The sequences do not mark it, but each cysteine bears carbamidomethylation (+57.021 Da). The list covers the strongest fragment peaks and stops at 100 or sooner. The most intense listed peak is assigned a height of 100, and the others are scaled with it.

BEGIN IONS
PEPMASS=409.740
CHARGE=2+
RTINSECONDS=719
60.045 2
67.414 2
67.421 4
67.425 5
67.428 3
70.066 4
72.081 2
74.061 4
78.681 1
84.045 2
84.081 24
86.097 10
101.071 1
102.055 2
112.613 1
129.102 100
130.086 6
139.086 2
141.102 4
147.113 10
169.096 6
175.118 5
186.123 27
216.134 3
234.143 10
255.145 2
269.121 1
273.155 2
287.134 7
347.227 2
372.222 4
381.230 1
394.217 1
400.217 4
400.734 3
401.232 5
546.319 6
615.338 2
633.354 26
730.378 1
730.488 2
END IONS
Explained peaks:
* 147.113 = y1 +K
* 234.143 = y2 +S
* 347.227 = y3 +L
* 546.319 = y6 +GAA
* 633.354 = y7 +S
* 381.230 = y8(2+) +K
* 186.123 = b2 +GK
* 273.155 = b3 +S
* 129.102 = y1-18
* 130.086 = y1-17
* 216.134 = y2-18
* 615.338 = y7-18
* 372.222 = y8-18(2+)
* 169.096 = b2-17
* 255.145 = b3-18
* 400.734 = prec-18(2+)
* 401.232 = prec-17(2+)
* 287.134 = int(SGAA)
* 60.045 = immonium S
* 84.081 = immonium K-17
* 86.097 = immonium L/I
Candidate sequences: {"GKSGAALSK": "firm"}
Modifications: none
Chemical formula: C34H63N11O12
Calculated monoisotopic mass: 817.4658 Da
Share of listed intensity explained: 83%
Bonds covered: 6 of 8
Protein: Poly [ADP-ribose] polymerase 1 (PARP1, P09874)
Location: 497-505
Organism: Homo sapiens
Measured neutral mass: 817.465 Da

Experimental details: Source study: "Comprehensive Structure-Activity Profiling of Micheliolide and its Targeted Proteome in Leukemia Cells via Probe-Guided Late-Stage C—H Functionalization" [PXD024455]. In terms of species, the sample is from Homo sapiens. Sample details: strain: M9-ENL1; material: cell lysate; extract: neutravidin pull-down with biotinylated micheliolide probe. Cleavage enzyme: trypsin. Data were collected with HCD fragmentation on Q Exactive Plus.